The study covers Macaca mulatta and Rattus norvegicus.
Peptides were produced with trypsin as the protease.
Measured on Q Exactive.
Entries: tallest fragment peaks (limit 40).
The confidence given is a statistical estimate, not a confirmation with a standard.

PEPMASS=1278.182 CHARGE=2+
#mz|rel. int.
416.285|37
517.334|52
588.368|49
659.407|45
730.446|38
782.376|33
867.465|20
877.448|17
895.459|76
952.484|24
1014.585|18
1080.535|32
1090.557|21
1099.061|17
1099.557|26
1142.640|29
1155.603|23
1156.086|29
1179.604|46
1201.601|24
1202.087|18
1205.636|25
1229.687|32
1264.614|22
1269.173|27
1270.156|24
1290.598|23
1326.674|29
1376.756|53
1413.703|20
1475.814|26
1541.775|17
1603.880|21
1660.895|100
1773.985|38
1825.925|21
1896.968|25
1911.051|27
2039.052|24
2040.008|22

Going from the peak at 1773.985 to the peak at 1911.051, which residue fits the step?
A gap of 137.066 fits histidine (H), residue mass 137.059.

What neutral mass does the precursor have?
2554.349 Da. Working: subtract the proton mass 1.00728 from the m/z, then multiply by 2.

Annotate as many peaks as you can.
1660.895 = y19 | 895.459 = b8 | 1376.756 = y15 | 517.334 = y5 | 588.368 = y6 | 1179.604 = b12 | 659.407 = y7 | 730.446 = y8 | 1773.985 = y20 | 416.285 = y4 | 782.376 = b7 | 1229.687 = y14 | 1080.535 = b11 | 1326.674 = b13 | 1142.640 = y13 | 1269.173 = p-H2O²⁺ | 1911.051 = y21 | 1099.557 = b24²⁺+i | 1475.814 = y16 | 1896.968 = b20 | 2039.052 = b22 | 952.484 = b9 | 1155.603 = b25²⁺ | 1603.880 = y18 | 1090.557 = b24-NH3²⁺ | 1825.925 = b19 | 1413.703 = b14 | 867.465 = a8 | 1014.585 = y11 | 877.448 = b8-H2O | 1099.061 = b24²⁺ | 1541.775 = b16

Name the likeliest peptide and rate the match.
TKEQASHLGGAVFSGAGNIAAATGLVK
Est. probability: 99%

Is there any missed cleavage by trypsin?
Cleavage was missed after K2, for a total of 1.

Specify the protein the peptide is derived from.
Beta-synuclein (Sncb, Q63754, Rattus norvegicus), residues 59 to 85 (other genes whose proteins hold it: 2).